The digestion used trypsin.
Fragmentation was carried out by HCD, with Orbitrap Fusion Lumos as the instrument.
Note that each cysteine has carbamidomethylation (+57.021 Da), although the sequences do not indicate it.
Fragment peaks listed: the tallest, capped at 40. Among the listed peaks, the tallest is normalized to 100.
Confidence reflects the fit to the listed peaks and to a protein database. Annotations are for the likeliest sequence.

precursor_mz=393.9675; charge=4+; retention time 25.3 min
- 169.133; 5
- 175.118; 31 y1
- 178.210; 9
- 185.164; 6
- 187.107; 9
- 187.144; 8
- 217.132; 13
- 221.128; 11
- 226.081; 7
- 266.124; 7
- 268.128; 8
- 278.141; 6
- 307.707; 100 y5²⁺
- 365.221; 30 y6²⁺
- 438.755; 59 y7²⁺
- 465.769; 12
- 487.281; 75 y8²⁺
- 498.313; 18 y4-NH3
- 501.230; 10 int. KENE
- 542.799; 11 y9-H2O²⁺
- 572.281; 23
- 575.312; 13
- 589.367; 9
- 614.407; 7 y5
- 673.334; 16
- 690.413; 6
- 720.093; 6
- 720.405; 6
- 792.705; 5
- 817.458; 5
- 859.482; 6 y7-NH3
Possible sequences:
- VKENEPFDVALRR, probability 0.99
Formula: C69H113N21O21 | Monoisotopic mass: 1571.8420 Da | Matched intensity: 64% | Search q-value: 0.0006 | Neutral mass: 1571.841 Da